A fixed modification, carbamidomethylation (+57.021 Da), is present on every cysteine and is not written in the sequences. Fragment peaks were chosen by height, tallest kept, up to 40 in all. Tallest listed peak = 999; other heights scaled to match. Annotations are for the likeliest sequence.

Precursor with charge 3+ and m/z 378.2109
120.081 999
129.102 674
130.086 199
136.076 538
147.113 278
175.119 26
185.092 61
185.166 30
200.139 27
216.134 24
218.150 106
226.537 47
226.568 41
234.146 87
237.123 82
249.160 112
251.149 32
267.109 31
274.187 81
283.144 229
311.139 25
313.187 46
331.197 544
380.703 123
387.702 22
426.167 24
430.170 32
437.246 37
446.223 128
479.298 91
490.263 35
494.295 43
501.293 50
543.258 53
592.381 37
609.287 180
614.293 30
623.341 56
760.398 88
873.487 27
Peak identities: 129.10 is y1-H2O; 136.08 is imm(Y); 147.11 is y1; 130.09 is y1-NH3; 380.70 is y6++; 218.15 is y2; 760.40 is y6; 623.34 is y5; 543.26 is internal IHEY; 501.29 is y8++; 494.30 is y4; 437.25 is y7++; 430.17 is internal HEY; 873.49 is y7; 200.14 is y2-H2O
Ranking:
1) MKIHEYLAK - very strong
Monoisotopic mass: 1131.6111 Da | Precursor mass error: -0.2 ppm | Intensity explained: 43% | Source protein: Succinyl-CoA synthetase, beta subunit (Ferpe_0305, H9UAA3) | Position in protein: 1-9 | Species: Fervidobacterium pennivorans | Residues whose order the peaks leave open: Y6-L7

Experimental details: The material is from Fervidobacterium pennivorans DSM 9078. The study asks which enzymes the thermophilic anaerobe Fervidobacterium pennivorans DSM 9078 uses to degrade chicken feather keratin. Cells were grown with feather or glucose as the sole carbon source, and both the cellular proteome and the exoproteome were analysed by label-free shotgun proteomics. Sample details: strain: DSM 9078; genome: CP003260. Proteins were proteolysed with trypsin. Instrument of acquisition: Orbitrap Exploris 480.